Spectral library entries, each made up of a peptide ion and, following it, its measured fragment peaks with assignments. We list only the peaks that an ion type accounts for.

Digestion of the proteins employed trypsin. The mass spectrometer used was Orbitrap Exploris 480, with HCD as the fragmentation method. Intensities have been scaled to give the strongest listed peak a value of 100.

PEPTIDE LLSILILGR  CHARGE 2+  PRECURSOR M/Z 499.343
<884.594, 8> "y8"
<771.502, 100> "y7"
<684.473, 12> "y6"
<571.389, 41> "y5"
<458.308, 20> "y4"
<409.279, 5> "b4-H2O"
<345.224, 6> "y3"
<314.206, 15> "b3"
<296.195, 14> "b3-H2O"
<232.138, 7> "y2"
<227.173, 24> "b2"
<201.122, 16> "internal LS"
<199.179, 65> "a2"
<175.118, 11> "y1"
<173.127, 11> "internal LS-CO"
Match confidence: very high, 99%

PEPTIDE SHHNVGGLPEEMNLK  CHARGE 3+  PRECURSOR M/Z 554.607
<860.412, 80> "y7"
<843.388, 4> "y7-NH3"
<802.393, 22> "b8"
<774.395, 18> "a8"
<763.360, 33> "y6"
<745.347, 4> "y6-H2O"
<714.311, 10> "internal PEEMNL"
<689.308, 53> "b7"
<672.286, 6> "b7-NH3"
<671.300, 4> "b7-H2O"
<661.315, 5> "a7"
<634.318, 27> "y5"
<632.286, 6> "b6"
<601.224, 6> "internal PEEMN"
<575.267, 12> "b5"
<505.280, 9> "y4"
<487.180, 2> "internal PEEM"
<476.197, 15> "b4"
<430.710, 100> "y7++"
<421.703, 4> "y7-H2O++"
<401.698, 14> "b8++"
<393.184, 4> "b8-NH3++"
<374.237, 9> "y3"
<362.156, 11> "b3"
<356.144, 11> "internal PEE"
<345.156, 30> "b7++"
<344.146, 6> "b3-H2O"
<316.646, 7> "b6++"
<288.137, 5> "b5++"
<260.196, 4> "y2"
<252.107, 5> "internal HN"
<246.090, 4> "internal MN"
<238.603, 4> "b4++"
<227.101, 15> "internal PE"
<225.097, 5> "b2"
<199.107, 12> "internal PE-CO"
<147.112, 10> "y1"
<130.086, 4> "y1-NH3"
<129.102, 8> "y1-H2O"
Match confidence: very high, 99%

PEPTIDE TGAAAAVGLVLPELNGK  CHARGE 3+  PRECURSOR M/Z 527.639
<770.437, 22> "y7"
<712.380, 20> "b9"
<694.383, 12> "b9-H2O"
<657.348, 100> "y6"
<599.307, 23> "b8"
<581.297, 21> "b8-H2O"
<443.218, 11> "b6"
<431.258, 14> "y4"
<329.177, 21> "y6++"
<318.174, 12> "y3"
<283.141, 35> "b4-H2O"
<270.179, 15> "internal VGL"
<227.101, 11> "internal PE"
<213.157, 11> "internal LV"
<185.163, 13> "internal LV-CO"
<159.075, 13> "b2"
<147.111, 13> "y1"
<129.101, 16> "y1-H2O"
Match confidence: very high, 99%